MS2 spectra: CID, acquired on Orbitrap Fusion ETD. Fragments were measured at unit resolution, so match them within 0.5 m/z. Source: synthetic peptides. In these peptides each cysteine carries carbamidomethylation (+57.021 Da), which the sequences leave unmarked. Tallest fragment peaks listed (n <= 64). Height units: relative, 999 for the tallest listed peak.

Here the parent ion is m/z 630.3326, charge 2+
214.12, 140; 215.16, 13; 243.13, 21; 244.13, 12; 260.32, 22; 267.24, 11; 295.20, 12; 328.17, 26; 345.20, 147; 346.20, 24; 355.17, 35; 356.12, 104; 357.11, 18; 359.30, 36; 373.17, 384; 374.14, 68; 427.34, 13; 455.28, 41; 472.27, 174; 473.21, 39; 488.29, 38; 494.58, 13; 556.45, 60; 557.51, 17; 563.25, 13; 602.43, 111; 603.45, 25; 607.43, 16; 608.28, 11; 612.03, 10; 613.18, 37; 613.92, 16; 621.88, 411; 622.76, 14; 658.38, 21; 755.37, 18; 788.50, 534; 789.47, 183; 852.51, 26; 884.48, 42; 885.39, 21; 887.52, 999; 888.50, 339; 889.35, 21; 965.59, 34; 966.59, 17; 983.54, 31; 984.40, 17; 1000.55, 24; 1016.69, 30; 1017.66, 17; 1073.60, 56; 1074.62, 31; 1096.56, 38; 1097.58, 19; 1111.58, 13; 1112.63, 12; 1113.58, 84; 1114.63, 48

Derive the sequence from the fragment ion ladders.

The precursor appears at m/z 630.3326 with charge 2+; its neutral mass is 1258.651 Da.

y-ion ladder, read starting at the C-terminus, from H2O plus a proton (19.018):
y2 260.32: +241.30 = a gap that may be K/Q + L/I (this step gives no order)
y3 359.30: +98.98 = V
y4 488.29: +128.99 = E
y5 602.43: +114.14 = N
y6 788.50: +186.07 = W
y7 887.52: +99.02 = V
y8 1073.60: +186.08 = W
From the final y ion to the full peptide (MH+): 186.06 = W

The b-ion series, read from the N-terminus, with a start of 1.007 (one proton):
b2 373.17: +372.16 = possibly W + W
b3 472.27: +99.10 = V
b4 658.38: +186.11 = W
b? 1000.55: +342.17 = a gap that may be R + W (this step gives no order)
b? 1113.58: +113.03 = L/I
Subtract the last b ion from the whole peptide (MH+, less water): 128.07 = K/Q

With a calculated mass of 1258.650 Da, WWVWNEVIK is the matched peptide. The steps do not tell L from I or K from Q, so the letters chosen there are not shown by the ladders.

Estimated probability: 99%
Identified fragments:
- 887.52: y7
- 788.50: y6
- 373.17: b2
- 888.50: y7 isotope
- 789.47: y6 isotope
- 472.27: b3
- 345.20: a2
- 602.43: y5
- 356.12: b2-NH3
- 1113.58: b8
- 374.14: b2 isotope
- 1073.60: y8
- 1114.63: b8 isotope
- 884.48: b6-NH3
- 473.21: b3 isotope
- 488.29: y4
- 1096.56: b8-NH3
- 359.30: y3
- 355.17: b2-H2O
- 983.54: b7-NH3
- 1074.62: y8 isotope
- 603.45: y5 isotope
- 1000.55: b7
- 260.32: y2
- 243.13: y2-NH3
- 658.38: b4
- 885.39: b6-NH3 isotope
- 1097.58: b8-NH3 isotope
- 357.11: b2-NH3 isotope
- 984.40: b7-NH3 isotope